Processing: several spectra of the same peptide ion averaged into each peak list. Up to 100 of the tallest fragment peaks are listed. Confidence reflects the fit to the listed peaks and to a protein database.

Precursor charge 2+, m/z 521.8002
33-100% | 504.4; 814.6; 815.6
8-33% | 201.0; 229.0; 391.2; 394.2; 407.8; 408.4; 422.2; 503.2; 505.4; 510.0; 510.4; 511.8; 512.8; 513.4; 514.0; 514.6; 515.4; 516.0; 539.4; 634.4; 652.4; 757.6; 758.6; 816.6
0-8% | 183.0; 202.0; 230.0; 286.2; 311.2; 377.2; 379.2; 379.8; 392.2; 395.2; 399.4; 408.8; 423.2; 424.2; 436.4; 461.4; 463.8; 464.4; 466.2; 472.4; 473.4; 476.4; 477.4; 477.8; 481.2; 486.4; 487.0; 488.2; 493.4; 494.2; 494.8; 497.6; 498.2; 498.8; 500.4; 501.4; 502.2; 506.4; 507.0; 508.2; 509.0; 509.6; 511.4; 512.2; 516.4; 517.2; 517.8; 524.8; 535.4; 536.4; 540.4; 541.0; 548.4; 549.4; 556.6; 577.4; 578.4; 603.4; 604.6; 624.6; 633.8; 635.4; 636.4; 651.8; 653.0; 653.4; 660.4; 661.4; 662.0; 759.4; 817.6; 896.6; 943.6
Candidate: VEGPGVLPFK (prob. 0.99)
Modifications: none
Calculated monoisotopic mass: 1041.5859 Da
Backbone bonds with an ion: 8 of 9
Ions assigned: 286.2 -> b3, 391.2 -> y3, 392.2 -> y3 iso1, 407.8 -> y8++, 422.2 -> b5-H2O, 423.2 -> b5-H2O iso1, 486.4 -> y4-H2O, 504.4 -> y4, 505.4 -> y4 iso1, 512.8 -> precursor-H2O++, 539.4 -> b6, 540.4 -> b6 iso1, 603.4 -> y5, 634.4 -> b7-H2O, 652.4 -> b7, 660.4 -> y6, 757.6 -> y7, 758.6 -> y7 iso1, 814.6 -> y8, 815.6 -> y8 iso1, 896.6 -> b9, 943.6 -> y9

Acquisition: The sample was obtained from Danio rerio. Precursors were fragmented using CID. Low-resolution MS/MS; allow 0.5 m/z on fragment masses.